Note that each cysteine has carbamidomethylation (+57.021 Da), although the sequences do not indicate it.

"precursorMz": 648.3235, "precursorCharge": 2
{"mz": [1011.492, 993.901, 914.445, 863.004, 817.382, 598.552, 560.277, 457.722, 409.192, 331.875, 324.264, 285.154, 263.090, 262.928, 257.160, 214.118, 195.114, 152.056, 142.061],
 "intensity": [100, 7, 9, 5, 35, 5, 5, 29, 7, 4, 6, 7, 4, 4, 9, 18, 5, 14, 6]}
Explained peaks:
m/z 1011.49: y10+
m/z 817.38: y8+
m/z 457.72: y9++
m/z 214.12: b3+
m/z 257.16: a4+
m/z 914.45: y9+
m/z 409.19: y8++
m/z 285.15: b4+
m/z 195.11: int(PP)
Best match: GVGAPPPPGMNSSK - 0.90
Modifications: none; Molecular formula: C55H90N16O18S; Monoisotopic mass: 1294.6340 Da; Precursor mass error: -1.2 ppm; Share of listed intensity explained: 79%; Bonds covered: 4 of 13

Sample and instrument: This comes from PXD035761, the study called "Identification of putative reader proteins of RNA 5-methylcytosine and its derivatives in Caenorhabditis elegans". The sample was sourced from Caenorhabditis elegans. The digesting enzyme was trypsin. Tandem mass spectra were obtained on Q Exactive. Fragments with a clear isotope pattern were recalculated as singly charged ions.